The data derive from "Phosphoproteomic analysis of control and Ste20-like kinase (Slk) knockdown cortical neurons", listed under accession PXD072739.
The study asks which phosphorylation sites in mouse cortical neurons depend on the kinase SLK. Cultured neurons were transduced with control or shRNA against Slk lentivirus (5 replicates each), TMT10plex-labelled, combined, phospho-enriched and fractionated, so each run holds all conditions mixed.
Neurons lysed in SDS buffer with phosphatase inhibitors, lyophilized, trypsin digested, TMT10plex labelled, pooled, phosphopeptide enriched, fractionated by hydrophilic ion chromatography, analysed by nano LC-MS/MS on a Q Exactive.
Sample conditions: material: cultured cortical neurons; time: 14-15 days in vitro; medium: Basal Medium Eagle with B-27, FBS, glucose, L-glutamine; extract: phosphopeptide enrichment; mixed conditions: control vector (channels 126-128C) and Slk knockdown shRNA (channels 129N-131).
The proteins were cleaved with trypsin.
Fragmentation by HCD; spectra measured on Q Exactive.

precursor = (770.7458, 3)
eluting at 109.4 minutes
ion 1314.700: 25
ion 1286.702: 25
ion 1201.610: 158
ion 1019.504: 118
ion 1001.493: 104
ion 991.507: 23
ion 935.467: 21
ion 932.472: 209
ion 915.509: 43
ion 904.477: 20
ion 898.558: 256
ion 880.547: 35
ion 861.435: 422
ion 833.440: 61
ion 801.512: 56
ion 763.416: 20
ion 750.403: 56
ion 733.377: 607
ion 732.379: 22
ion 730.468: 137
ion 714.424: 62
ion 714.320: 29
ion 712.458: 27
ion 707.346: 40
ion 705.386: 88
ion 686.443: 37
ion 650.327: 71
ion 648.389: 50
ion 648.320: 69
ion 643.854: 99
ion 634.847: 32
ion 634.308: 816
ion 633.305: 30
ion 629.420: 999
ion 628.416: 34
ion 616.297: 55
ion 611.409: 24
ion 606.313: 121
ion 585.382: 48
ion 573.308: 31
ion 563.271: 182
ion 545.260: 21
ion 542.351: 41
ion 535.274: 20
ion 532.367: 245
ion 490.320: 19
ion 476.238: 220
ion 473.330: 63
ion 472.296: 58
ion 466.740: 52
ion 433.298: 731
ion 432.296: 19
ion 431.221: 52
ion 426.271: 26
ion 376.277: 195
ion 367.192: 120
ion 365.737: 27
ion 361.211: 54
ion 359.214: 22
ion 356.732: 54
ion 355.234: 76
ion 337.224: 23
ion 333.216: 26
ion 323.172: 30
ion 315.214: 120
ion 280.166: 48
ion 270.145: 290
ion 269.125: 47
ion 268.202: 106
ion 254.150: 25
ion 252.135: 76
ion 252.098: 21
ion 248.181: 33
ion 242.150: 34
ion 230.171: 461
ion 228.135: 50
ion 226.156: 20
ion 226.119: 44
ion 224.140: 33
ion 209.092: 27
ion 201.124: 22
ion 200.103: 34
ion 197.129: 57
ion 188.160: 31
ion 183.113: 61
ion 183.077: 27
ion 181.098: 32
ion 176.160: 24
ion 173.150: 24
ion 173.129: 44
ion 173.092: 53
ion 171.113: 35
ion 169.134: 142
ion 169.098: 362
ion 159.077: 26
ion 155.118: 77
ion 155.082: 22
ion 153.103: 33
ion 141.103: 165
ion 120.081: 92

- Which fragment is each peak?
  y(1) +K[TMT6plex]: 376.277
y(2) +G: 433.298
y(3) +V: 532.367
y(4) +P: 629.420
y(4)++: 315.214
y(5) +T: 730.468
y(5)++: 365.737
y(6) +A: 801.512
y(7) +P: 898.558
b(1) +[TMT6plex]-M: 361.211
b(2) +D: 476.238
b(3) +S: 563.271
b(4) +A: 634.308
b(5) +V: 733.377
b(6) +Q: 861.435
b(7) +A: 932.472
b(8) +S: 1019.504
y(4)-H2O: 611.409
y(5)-H2O: 712.458
y(5)-H2O++: 356.732
y(7)-H2O: 880.547
b(3)-H2O: 545.260
b(4)-H2O: 616.297
b(8)-H2O: 1001.493
b(10)-H3PO4: 1201.610
b(11)-H3PO4: 1314.700
a(1): 333.216
a(3): 535.274
a(4): 606.313
a(5): 705.386
a(6): 833.440
a(7): 904.477
a(8): 991.507
int. PA-CO: 141.103
int. AT-H2O: 155.082
int. SA: 159.077
int. PA: 169.098
int. PV-CO: 169.134
int. AV: 171.113
int. AT: 173.092
int. SL-CO: 173.129
int. SL-H2O: 183.113
int. PV: 197.129
int. QA: 200.103
int. SL: 201.124
int. VQ: 228.135
int. PAT-H2O: 252.135
int. PVG: 254.150
int. PAT: 270.145
intact tag: 230.171

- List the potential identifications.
  [TMT6plex]-MDSAVQASLS[Phospho]LPATPVGK[TMT6plex]
Posterior probability: 0.95